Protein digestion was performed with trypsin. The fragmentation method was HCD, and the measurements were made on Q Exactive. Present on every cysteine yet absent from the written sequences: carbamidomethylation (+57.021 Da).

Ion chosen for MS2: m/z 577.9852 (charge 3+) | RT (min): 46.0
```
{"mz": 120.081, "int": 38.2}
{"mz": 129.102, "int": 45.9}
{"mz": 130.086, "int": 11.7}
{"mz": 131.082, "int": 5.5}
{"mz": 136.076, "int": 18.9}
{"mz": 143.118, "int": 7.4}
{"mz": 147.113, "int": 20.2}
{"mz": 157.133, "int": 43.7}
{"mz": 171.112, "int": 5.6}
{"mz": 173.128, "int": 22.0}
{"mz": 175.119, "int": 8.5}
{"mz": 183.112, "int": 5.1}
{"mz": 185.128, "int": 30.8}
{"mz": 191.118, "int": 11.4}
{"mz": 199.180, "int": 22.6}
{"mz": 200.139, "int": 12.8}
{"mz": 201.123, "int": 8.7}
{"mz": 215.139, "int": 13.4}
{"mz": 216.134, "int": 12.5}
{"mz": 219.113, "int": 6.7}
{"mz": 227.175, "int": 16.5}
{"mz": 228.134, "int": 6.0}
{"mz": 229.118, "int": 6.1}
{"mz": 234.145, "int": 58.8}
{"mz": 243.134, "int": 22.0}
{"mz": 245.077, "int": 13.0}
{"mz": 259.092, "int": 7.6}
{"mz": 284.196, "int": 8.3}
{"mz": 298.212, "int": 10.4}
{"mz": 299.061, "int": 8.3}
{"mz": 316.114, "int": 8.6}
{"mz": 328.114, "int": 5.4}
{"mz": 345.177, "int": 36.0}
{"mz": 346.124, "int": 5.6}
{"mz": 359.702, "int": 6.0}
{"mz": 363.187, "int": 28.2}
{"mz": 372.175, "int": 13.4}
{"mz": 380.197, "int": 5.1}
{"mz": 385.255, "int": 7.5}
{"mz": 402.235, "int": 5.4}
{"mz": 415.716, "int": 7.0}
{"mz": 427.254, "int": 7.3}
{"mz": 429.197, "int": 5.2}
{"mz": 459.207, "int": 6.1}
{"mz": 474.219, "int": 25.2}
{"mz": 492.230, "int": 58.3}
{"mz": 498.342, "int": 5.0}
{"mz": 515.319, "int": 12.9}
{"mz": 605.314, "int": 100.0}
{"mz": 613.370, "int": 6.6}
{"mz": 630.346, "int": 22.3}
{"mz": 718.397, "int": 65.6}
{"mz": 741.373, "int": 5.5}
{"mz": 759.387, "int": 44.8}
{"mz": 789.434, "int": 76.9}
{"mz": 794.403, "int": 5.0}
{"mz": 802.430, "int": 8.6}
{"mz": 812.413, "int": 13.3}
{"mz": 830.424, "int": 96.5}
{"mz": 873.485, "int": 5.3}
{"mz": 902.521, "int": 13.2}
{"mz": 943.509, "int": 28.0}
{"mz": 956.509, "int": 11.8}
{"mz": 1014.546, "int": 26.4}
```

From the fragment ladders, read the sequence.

The neutral mass calculated from the precursor m/z 577.9852 and charge 3+ is 1730.934 Da.

y ions read from the C-terminal end; the starting point is water plus a proton (19.018):
y1 147.113: +128.095 = K
y2 234.145: +87.032 = S
y3 363.187: +129.042 = E
y4 492.230: +129.043 = E
y5 605.314: +113.084 = L/I
y6 718.397: +113.083 = L/I
y7 789.434: +71.037 = A
y8 902.521: +113.087 = L/I
From the last y ion up to MH+: 829.42 = a gap of unknown composition

b fragments, read from the N-terminus, starting with one proton (1.007):
b2 200.139: +199.132 = perhaps A + K (order unknown)
b4 402.235: +202.096 = perhaps A + M, or T + T (order unknown)
b5 515.319: +113.084 = L/I
b6 630.346: +115.027 = D
b7 759.387: +129.041 = E
b8 830.424: +71.037 = A
b9 943.509: +113.085 = L/I
b10 1014.546: +71.037 = A

What the steps support is <gap 199.132><gap 202.096>LDEALALLEESK; they leave the rest open. L is written for L/I.

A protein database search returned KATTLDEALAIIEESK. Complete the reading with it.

199.132: KA, 199.132 by calculation
202.096: TT, 202.095 by calculation
Calculated mass 1730.930 Da; observed 1730.934 Da.

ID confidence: 0.99
Peaks accounted for: 129.102 -> y(1)-H2O, 130.086 -> y(1)-NH3, 147.113 -> y(1), 157.133 -> int(AL-CO), 183.112 -> b(2)-NH3, 185.128 -> int(AL), 199.180 -> int(II-CO), 200.139 -> b(2), 201.123 -> int(LD-CO), 215.139 -> int(TL), 216.134 -> y(2)-H2O, 227.175 -> int(II), 229.118 -> int(LD), 234.145 -> y(2), 243.134 -> int(IE), 245.077 -> int(DE), 259.092 -> int(EE), 298.212 -> int(LAI), 316.114 -> int(DEA), 328.114 -> int(EES-H2O), 345.177 -> y(3)-H2O, 346.124 -> int(EES), 359.702 -> y(6)++, 363.187 -> y(3), 372.175 -> int(IEE), 380.197 -> b(7)++, 402.235 -> b(4), 415.716 -> b(8)++, 427.254 -> int(AIIE), 429.197 -> int(LDEA), 459.207 -> int(TLDE), 474.219 -> y(4)-H2O, 492.230 -> y(4), 515.319 -> b(5), 605.314 -> y(5), 630.346 -> b(6), 718.397 -> y(6), 741.373 -> b(7)-H2O, 759.387 -> b(7), 789.434 -> y(7), 802.430 -> y(15)++, 812.413 -> b(8)-H2O, 830.424 -> b(8), 902.521 -> y(8), 943.509 -> b(9), 1014.546 -> b(10)
Probable co-eluting peptide: IGLLM[Oxidation]DIPLR/2 at m/z 578.84, with 171.112 -> b(2), 175.119 -> y(1), 284.196 -> b(3), 385.255 -> y(3), 498.342 -> y(4), 613.370 -> y(5), 873.485 -> y(7)